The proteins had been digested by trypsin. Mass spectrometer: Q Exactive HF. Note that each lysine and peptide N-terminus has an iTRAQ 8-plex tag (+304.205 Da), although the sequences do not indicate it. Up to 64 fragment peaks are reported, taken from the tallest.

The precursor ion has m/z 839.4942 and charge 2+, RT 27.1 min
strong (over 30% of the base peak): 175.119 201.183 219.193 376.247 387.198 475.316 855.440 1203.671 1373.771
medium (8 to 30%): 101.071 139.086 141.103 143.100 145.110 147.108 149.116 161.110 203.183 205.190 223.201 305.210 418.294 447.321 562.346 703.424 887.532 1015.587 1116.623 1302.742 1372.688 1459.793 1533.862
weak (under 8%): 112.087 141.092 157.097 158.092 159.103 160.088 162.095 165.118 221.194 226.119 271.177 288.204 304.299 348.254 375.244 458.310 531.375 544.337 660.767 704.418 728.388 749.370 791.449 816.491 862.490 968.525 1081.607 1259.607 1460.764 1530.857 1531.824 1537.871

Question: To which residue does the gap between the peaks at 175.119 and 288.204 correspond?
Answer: That is a gap of 113.085, so it matches leucine or isoleucine (L/I) (residue mass 113.084).

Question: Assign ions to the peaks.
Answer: 175.12 y_1+, 288.20 y_2+, 458.31 y_4+, 816.49 y_8+, 887.53 y_9+, 1015.59 y_10+, 1116.62 y_11+, 1203.67 y_12+, 1302.74 y_13+, 376.25 b_1+, 475.32 b_2+, 562.35 b_3+, 791.45 b_5+, 862.49 b_6+, 158.09 y_1-NH3+, 271.18 y_2-NH3+, 544.34 b_3-H2O+, 1373.77 b_12-NH3+, 348.25 a_1+, 447.32 a_2+, 101.07 imm. Q, 112.09 imm. R-NH3, 305.21 whole tag

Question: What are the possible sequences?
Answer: AVSTQALSSAGLLR (0.99)

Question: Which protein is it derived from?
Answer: Sorting nexin-2 (A0A3Q1E999), residues 261 to 274 (other genes whose proteins hold it: 1).